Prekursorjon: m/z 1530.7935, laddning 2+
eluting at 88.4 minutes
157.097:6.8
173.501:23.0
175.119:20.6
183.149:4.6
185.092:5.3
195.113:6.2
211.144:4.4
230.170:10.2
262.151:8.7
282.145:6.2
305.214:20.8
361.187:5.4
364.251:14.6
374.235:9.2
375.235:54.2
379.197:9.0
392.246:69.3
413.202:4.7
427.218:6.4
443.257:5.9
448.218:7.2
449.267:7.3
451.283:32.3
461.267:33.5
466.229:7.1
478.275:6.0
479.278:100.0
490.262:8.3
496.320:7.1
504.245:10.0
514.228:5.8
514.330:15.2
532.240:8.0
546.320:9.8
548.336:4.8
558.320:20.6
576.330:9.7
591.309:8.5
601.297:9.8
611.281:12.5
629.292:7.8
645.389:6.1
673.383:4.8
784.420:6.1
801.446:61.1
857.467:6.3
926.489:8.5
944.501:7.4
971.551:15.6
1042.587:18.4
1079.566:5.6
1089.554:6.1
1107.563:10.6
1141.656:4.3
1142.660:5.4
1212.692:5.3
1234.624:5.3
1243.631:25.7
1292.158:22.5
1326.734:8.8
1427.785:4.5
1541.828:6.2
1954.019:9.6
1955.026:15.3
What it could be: {"(tmtpro)-SSPPPSSYPSVENTGGAVAGLPLTDLSR": "99%"}
PTMs: a TMTpro tag on the N-terminus | Molecular formula: C127[13C]7H215N33[15N]2O46 | Precursor mass error: -0.4 ppm | Share of listed intensity explained: 79% | Backbone bonds with an ion: 20 of 27 | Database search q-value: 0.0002 | Protein: NADH:ubiquinone oxidoreductase subunit V3 (Ndufv3, G3V644) | Location: 80-107 | Taxon: Rattus norvegicus | Order taken from the database: P5-S6, P9-E12, G20-L21, P22-L23
Annotation: b2 479.278, b1 392.246, y7 801.446, y3 375.235, b2-18 461.267, a2 451.283, intact tag 305.214, y1 175.119, b3-18 558.320, y10 1042.587, y9 971.551, y20 isotope 1955.026, a1 364.251, b8 1107.563, b3 576.330, y20 1954.019, int SPPP 379.197, y14 1326.734, y2 262.151, b7-18 926.489, y5 591.309, y4 490.262, int PPSSY 532.240, int PPPSSY 629.292, b7 944.501, int PPPSS 466.229, int SP-28 157.097, int PLTD 427.218, b6 857.467, int PP 195.113, y16 1541.828, int SPP 282.145, a4 645.389, y7-17 784.420, b8-18 1089.554, a8 1079.566, y11 isotope 1142.660, int SP 185.092, y12 1212.692, y25-17^2+ 1234.624, a3 548.336, b4 673.383, int PSVE 413.202, int LP-28 183.149, y15 1427.785, int LP 211.144, y11 1141.656

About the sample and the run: The sample derives from Rattus norvegicus. Recorded for this sample: material: whole brain. Peptides were generated by digestion with trypsin. Acquisition details: instrument Orbitrap Fusion, fragmentation HCD.